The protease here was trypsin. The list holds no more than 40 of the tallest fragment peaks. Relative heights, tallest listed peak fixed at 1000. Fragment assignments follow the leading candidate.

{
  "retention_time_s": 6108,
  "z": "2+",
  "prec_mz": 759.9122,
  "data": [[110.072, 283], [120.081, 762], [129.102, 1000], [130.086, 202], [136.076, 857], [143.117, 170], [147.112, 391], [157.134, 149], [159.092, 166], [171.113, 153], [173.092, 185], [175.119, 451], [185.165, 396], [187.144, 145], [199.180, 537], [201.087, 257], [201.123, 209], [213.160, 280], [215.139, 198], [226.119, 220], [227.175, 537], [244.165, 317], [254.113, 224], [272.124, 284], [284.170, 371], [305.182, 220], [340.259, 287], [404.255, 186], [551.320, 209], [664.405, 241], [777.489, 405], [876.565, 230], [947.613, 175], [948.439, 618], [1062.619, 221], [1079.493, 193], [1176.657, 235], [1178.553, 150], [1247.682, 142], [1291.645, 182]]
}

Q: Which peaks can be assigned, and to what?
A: y1 +K (147.112); y3 +GT (305.182); y4 +V (404.255); y5 +F (551.320); y6 +L (664.405); y7 +I (777.489); y8 +V (876.565); y10 +DA (1062.619); y11 +N (1176.657); y12 +A (1247.682); b2 +EA (201.087); b3 +A (272.124); y1-18 (129.102); y1-17 (130.086); b3-18 (254.113); a2 (173.092); imm. F (120.081)

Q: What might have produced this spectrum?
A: EAAANDAVILFVGTK
P(correct): 99%
Not ruled out: none